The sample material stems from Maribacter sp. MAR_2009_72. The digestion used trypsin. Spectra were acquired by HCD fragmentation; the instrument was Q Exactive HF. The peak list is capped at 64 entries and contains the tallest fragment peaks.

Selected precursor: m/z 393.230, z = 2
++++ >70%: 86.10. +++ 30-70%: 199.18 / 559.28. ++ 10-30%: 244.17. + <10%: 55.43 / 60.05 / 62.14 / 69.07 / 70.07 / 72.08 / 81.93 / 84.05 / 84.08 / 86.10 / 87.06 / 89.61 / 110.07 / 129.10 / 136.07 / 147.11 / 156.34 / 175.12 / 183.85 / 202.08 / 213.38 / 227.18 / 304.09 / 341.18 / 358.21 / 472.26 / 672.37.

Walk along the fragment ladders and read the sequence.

In neutral form, the 2+ precursor at m/z 393.230 has a mass of 784.445 Da.

y series, reading in from the C-terminus, initial value water plus a proton (19.018):
y1 147.11: +128.09 = K
y2 244.17: +97.06 = P
y3 358.21: +114.04 = N
y4 472.26: +114.05 = N
y5 559.28: +87.02 = S
y6 672.37: +113.09 = L/I
Going from the last y ion to the whole peptide (MH+): 113.08 = L/I

The peptide matched here is IISNNPK; its mass is calculated as 784.444 Da. The ladders do not distinguish L from I.

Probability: 0.99
Fragment annotation: 60.05 immonium S; 70.07 immonium P; 84.08 immonium K-NH3; 86.10 immonium L/I; 87.06 immonium N; 129.10 y(1)-H2O; 147.11 y(1); 199.18 a(2); 202.08 SN internal; 227.18 b(2); 244.17 y(2); 341.18 y(3)-NH3; 358.21 y(3); 472.26 y(4); 559.28 y(5); 672.37 y(6)